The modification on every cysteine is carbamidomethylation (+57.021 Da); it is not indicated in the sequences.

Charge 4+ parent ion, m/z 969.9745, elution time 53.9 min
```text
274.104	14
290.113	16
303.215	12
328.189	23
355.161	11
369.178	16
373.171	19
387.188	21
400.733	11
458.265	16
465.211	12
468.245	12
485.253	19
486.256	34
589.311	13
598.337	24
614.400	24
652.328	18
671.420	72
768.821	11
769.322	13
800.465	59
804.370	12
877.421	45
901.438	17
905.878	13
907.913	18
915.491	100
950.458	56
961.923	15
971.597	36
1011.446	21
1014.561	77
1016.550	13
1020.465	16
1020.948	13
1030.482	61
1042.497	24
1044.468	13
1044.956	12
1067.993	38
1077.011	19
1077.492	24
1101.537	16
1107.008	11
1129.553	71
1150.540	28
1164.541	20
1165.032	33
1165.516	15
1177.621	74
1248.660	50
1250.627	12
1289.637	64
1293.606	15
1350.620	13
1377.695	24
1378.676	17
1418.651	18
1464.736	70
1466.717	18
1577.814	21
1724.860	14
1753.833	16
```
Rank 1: VLDSAIANAAHNYDHSDASSLFISEAYVDEGPTLKR
Confidence: 90%
Modified residues: none; Molecular formula: C169H258N46O59; Calculated mass: 3875.8602 Da; Precursor error: +2.2 ppm; Bond coverage: 16 of 35; Measured neutral mass: 3875.869 Da
Annotation: [(915.491, "y8"), (1014.561, "y9"), (1177.621, "y10"), (671.420, "y6"), (1464.736, "y13"), (800.465, "y7"), (1248.660, "y11"), (1067.993, "b21-H2O++"), (486.256, "b5"), (1150.540, "b22++"), (614.400, "y5"), (1377.695, "y12"), (328.189, "b3"), (1577.814, "y14"), (1011.446, "b20-H2O++"), (387.188, "internal LDSA"), (1077.011, "b21++"), (1020.465, "b20++"), (458.265, "a5"), (274.104, "internal DSA"), (1724.860, "y15"), (589.311, "b12++"), (1350.620, "b26++"), (468.245, "b5-H2O"), (303.215, "y2"), (400.733, "y7++")]

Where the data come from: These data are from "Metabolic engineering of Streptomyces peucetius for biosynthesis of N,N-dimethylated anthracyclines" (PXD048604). Sample source (organism): Streptomyces peucetius subsp. caesius. Enzyme: trypsin. For these measurements the instrument was Q Exactive HF and fragmentation was done by HCD.